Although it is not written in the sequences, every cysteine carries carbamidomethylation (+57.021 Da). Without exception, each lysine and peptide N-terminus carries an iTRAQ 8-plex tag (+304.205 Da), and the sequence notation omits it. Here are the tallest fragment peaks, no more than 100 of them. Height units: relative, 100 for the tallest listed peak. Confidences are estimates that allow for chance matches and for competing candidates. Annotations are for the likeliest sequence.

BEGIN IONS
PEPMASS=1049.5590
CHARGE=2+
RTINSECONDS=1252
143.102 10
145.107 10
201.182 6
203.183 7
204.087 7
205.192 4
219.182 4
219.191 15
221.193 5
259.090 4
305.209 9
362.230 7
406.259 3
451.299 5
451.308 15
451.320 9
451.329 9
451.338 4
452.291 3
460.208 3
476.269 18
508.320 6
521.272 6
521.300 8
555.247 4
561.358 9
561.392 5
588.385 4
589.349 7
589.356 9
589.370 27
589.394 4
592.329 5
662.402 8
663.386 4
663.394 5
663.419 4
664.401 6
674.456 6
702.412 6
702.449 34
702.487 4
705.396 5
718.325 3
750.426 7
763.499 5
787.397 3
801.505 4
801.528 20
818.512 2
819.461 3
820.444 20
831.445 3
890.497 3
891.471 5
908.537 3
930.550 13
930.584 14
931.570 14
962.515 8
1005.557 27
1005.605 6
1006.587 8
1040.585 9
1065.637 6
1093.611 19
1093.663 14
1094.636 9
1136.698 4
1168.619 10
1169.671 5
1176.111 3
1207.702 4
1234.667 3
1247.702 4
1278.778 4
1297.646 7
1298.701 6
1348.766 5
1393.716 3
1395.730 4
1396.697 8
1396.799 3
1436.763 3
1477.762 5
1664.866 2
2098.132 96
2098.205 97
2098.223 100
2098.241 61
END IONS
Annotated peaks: 451.320 = y1, 663.394 = y3, 750.426 = y4, 1005.557 = y7, 1168.619 = y8, 1297.646 = y9, 1396.697 = y10, 362.230 = b1, 476.269 = b2, 589.356 = b3, 702.449 = b4, 801.505 = b5, 930.550 = b6, 1093.611 = b7, 1247.702 = b9, 1348.766 = b10, 890.497 = y6-H2O, 891.471 = y6-NH3, 561.358 = a3, 1040.585 = p-H2O²⁺, 305.209 = cleaved tag
Sequence: GNLIVEYPGTSPDK 99%
PTMs: only the fixed ones; Elemental formula: C80[13C]14H152N22[15N]2O29; Calculated monoisotopic mass: 2097.1567 Da; Error: -25.4 ppm; Bonds covered: 11 of 13; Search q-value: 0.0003; Protein match: Acetylornithine deacetylase (Ahy_B05g079769, A0A444ZAW8); Observed mass: 2097.103 Da; Order taken from the database: P8-G9, P12-D13

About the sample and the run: Origin (species): Arachis hypogaea. The protease here was trypsin. MS instrument: TripleTOF 5600.